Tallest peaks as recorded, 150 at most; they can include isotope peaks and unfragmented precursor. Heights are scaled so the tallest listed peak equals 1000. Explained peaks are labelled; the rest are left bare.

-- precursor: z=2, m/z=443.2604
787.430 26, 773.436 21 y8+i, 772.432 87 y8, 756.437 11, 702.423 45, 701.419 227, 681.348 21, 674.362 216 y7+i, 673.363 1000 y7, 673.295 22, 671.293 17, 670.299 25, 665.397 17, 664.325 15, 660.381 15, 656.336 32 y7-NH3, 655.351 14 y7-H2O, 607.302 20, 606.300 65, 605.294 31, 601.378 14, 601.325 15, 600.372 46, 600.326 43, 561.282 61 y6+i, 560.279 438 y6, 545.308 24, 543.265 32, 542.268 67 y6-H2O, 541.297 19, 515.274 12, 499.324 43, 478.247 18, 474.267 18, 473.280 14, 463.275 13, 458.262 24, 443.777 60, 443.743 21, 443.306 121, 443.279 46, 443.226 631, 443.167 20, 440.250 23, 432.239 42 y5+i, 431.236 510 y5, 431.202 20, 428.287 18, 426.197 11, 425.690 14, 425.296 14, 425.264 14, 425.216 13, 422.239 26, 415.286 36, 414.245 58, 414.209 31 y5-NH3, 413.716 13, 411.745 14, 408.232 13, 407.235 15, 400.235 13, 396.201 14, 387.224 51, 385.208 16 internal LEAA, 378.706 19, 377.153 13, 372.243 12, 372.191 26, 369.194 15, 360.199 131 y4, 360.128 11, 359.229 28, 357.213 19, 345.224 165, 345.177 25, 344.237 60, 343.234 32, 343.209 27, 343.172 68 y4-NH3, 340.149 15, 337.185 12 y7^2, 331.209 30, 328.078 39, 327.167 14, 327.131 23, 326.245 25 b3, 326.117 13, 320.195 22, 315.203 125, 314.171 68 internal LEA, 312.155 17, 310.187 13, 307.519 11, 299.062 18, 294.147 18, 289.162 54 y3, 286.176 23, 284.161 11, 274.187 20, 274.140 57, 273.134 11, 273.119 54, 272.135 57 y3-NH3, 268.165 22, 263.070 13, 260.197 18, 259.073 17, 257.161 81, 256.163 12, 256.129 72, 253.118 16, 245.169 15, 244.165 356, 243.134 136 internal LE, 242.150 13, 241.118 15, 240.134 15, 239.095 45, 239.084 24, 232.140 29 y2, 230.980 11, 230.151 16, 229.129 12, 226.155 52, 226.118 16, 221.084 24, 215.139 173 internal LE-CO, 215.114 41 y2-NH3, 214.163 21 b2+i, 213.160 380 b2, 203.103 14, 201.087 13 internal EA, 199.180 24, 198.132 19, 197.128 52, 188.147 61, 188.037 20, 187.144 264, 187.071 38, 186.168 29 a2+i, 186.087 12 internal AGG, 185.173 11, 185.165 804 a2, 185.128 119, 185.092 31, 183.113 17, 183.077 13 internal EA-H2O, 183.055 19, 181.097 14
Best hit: LVLEAAGGR
Confidence in the match: 0.99
Mods: none
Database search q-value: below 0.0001
Organism: Chlorobaculum tepidum
Neutral mass: 884.506 Da
Stretches of unproven order: G8-R9
Looks chimeric with: AITTAIAPK (2+), giving b2 185.128, y2 244.165, b3 286.176, y3 315.203, b4 387.224, y4 428.287, b5 458.262, y5 499.324, y6 600.372, y7 701.419

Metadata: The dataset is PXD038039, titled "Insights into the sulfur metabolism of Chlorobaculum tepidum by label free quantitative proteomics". The sample derives from Chlorobaculum tepidum TLS. Conditions of this sample: material: whole cell lysate; time: 40 hours post incubation. Digestion enzyme: trypsin. Which fragmentation method? HCD.